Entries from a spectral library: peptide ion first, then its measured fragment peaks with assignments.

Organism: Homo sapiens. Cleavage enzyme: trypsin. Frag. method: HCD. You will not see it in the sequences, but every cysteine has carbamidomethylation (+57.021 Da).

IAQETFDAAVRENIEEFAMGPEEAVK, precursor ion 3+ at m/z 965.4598
[101.071,53] <Q immonium>
[102.055,11] <E immonium>
[120.081,86] <F immonium>
[129.102,11] <y1-H2O>
[130.065,9]
[136.076,11]
[137.116,29]
[147.113,27] <y1>
[157.133,34] <a2>
[175.119,37]
[183.150,8]
[185.128,66] <b2>
[200.103,14] <int AQ>
[215.139,15]
[224.443,29]
[227.102,8] <int PE>
[228.098,9]
[233.096,12]
[258.108,36] <int QE>
[259.092,24] <int EE>
[262.119,67]
[313.188,53] <b3>
[329.146,12] <int AQE>
[359.156,9] <int QET>
[374.167,9]
[375.202,11]
[409.187,55]
[430.145,29]
[442.231,33] <b4>
[480.226,8]
[490.265,12]
[548.288,10]
[572.221,9]
[631.296,10]
[672.355,14] <y6>
[720.383,10]
[723.851,11]
[729.379,95] <y7>
[780.396,11]
[844.412,13] <b15(2+)>
[853.777,13]
[857.771,9]
[860.416,56] <y8>
[878.122,9]
[878.460,27]
[889.439,8]
[898.088,35]
[908.936,12] <b16(2+)>
[924.939,14] <y16(2+)>
[931.451,44] <y9>
[938.446,12]
[939.097,9]
[945.122,8]
[947.444,11] <b9>
[950.459,9]
[951.444,15]
[954.455,10]
[959.771,14]
[960.090,23]
[960.448,30]
[974.972,11]
[1009.993,30] <y18(2+)>
[1029.430,9]
[1043.564,14]
[1045.509,13] <y19(2+)>
[1046.011,26] <y19(2+)+i>
[1047.977,11]
[1070.532,10]
[1078.517,35] <y10>
[1084.934,9]
[1096.019,9]
[1103.029,82] <y20(2+)>
[1121.083,9]
[1125.505,8]
[1139.550,24]
[1142.973,11]
[1149.467,33]
[1149.998,14]
[1151.491,74]
[1151.979,58]
[1175.067,43]
[1176.560,81] <y21(2+)>
[1187.008,13]
[1187.505,52]
[1198.077,10]
[1203.489,11]
[1205.997,33]
[1207.561,14] <y11>
[1218.557,10] <y22-NH3(2+)>
[1227.089,48] <y22(2+)>
[1227.587,100] <y22(2+)+i>
[1262.544,14]
[1283.094,11] <y23-NH3(2+)>
[1291.606,63] <y23(2+)>
[1336.605,31] <y12>
[1347.123,10] <y24-NH3(2+)>
[1355.634,33] <y24(2+)>
[1391.141,11] <y25(2+)>
[1512.950,8]
[1703.964,8]
Match confidence: 0.90

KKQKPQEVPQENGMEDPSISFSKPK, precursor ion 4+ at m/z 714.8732
[198.125,18] <int PQ-CO>
[201.123,5] <int SI>
[215.139,6]
[216.135,29] <int SK>
[226.119,46] <int PQ>
[226.156,18] <y2-H2O>
[227.068,4] <int ED-H2O>
[238.138,4]
[239.152,9]
[240.135,9]
[244.166,37] <y2>
[245.077,7] <int ED>
[248.146,4]
[252.178,4]
[280.167,7]
[282.110,5] <int DPS-H2O>
[300.118,6] <int DPS>
[352.608,4]
[355.162,40] <int PQE>
[363.200,5]
[382.899,5]
[385.258,5] <b3>
[404.247,5]
[417.224,6]
[425.744,6] <b7-NH3(2+)>
[426.235,5]
[448.257,8]
[454.233,26] <int PQEV>
[459.296,8] <y4>
[469.204,10] <int PQEN>
[469.793,6]
[483.792,45] <b8(2+)>
[495.783,37] <y9(2+)>
[497.939,20] <b13(3+)>
[503.748,6]
[509.204,5]
[513.354,23] <b4>
[526.229,7] <int PQENG>
[532.321,10] <b9(2+)>
[540.827,8]
[596.346,31] <b10(2+)>
[600.376,6]
[601.302,7]
[606.363,29] <y5>
[610.332,9]
[618.575,5]
[619.315,6] <int PSISFS>
[629.281,7]
[660.869,21] <b11(2+)>
[665.341,5]
[693.397,98] <y6>
[717.897,8] <b12(2+)>
[729.385,9]
[737.886,10] <b13-NH3(2+)>
[746.406,61] <b13(2+)>
[755.894,6]
[806.478,28] <y7>
[807.469,20]
[811.919,19] <b14(2+)>
[815.386,7]
[831.403,8]
[838.484,9]
[867.488,9]
[893.519,35] <y8>
[895.511,25]
[901.333,33]
[925.453,7] <b16-NH3(2+)>
[933.966,34] <b16(2+)>
[945.967,9] <y17(2+)>
[946.487,20]
[959.475,7]
[965.460,8]
[966.579,69] <b8>
[990.565,100] <y9>
[1017.507,7]
[1082.591,9]
[1105.591,20] <y10>
[1106.601,22] <y10+i>
[1234.632,27] <y11>
Match confidence: 0.99

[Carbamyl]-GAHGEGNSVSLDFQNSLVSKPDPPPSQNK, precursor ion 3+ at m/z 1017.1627
[110.070,6] <H immonium>
[120.080,1] <F immonium>
[129.101,7] <y1-H2O>
[185.127,1]
[216.134,5] <int SK>
[242.148,2]
[261.154,2] <y2>
[281.135,4] <a3>
[309.130,12] <b3>
[315.201,2] <int VSK>
[366.152,4] <b4>
[428.212,2] <int SKPD>
[495.195,8] <b5>
[552.216,1] <b6>
[573.302,3] <y5>
[597.807,2] <y11(2+)>
[639.308,1]
[647.344,1] <y12(2+)>
[666.257,4] <b7>
[670.350,2] <y6>
[749.394,2] <y7-H2O>
[750.377,1] <y7-NH3>
[753.290,2] <b8>
[767.404,100] <y7>
[775.419,3]
[779.341,1]
[813.352,2] <b16-H2O(2+)>
[813.851,5] <b16-NH3(2+)>
[816.353,1]
[822.354,6] <b16(2+)>
[834.345,3] <b9-H2O>
[852.362,6] <b9>
[870.387,1] <b17-NH3(2+)>
[907.010,1]
[920.372,3]
[928.435,2] <b18(2+)>
[939.393,2] <b10>
[941.985,2] <y17(2+)>
[942.486,4] <y17(2+)+i>
[960.139,3] <y27(3+)>
[960.471,8] <y27(3+)+i>
[978.038,1]
[979.483,12] <y9>
[984.482,3]
[991.487,2]
[996.823,2]
[999.501,2] <y18(2+)>
[1002.823,14]
[1006.146,2]
[1011.072,1]
[1011.163,4] <prec-H2O(3+)>
[1011.488,16] <prec-NH3(3+)>
[1034.470,1] <b11-H2O>
[1052.473,3] <b11>
[1056.500,3]
[1099.561,4] <y20(2+)>
[1107.583,2] <y10>
[1116.561,1]
[1120.534,6]
[1133.035,3] <b22-H2O(2+)>
[1133.525,8] <b22-NH3(2+)>
[1138.538,2]
[1142.035,53] <b22(2+)>
[1149.594,1]
[1157.268,1]
[1167.503,5] <b12>
[1194.611,6] <y11>
[1241.589,2]
[1250.127,1]
[1278.145,3] <y24(2+)>
[1293.682,2] <y12>
[1294.685,2] <y12+i>
[1314.568,3] <b13>
[1342.666,1] <y25(2+)>
[1360.523,1]
[1363.161,1]
[1371.176,5] <y26(2+)>
[1406.764,1] <y13>
[1431.710,2]
[1442.627,2] <b14>
[1443.642,3] <b14+i>
[1564.228,2]
[1756.787,1] <b17>
[1788.882,1]
[1855.845,2] <b18>
[1974.947,2]
Match confidence: 0.99